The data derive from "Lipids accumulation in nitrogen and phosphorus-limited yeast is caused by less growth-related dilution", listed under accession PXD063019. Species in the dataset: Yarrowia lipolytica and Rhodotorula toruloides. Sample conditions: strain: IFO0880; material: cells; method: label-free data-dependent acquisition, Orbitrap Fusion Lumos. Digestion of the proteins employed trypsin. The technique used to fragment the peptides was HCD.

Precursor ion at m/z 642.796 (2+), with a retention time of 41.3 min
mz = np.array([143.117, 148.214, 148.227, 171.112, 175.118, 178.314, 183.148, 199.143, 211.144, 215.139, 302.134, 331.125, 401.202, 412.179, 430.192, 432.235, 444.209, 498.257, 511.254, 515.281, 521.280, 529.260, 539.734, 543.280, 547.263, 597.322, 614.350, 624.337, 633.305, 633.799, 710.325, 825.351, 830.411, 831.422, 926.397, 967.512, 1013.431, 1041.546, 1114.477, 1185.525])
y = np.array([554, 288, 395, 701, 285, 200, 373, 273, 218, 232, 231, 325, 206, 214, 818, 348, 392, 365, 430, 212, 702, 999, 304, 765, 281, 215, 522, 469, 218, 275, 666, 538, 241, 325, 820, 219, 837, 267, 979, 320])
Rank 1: VATSTDYDAWR - confident, 99%
Mods: none | Intensity explained: 37% | Cleavages seen: 9 of 10 | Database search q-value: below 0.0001 | Precursor neutral mass: 1283.577 Da | Termini: one end was not made by the enzyme | Residues whose order the peaks leave open: A9-W10
Fragment assignments: 175.12 y1, 432.24 y3, 547.26 y4, 710.33 y5, 825.35 y6, 926.40 y7, 1013.43 y8, 1114.48 y9, 1185.53 y10, 171.11 b2, 143.12 a2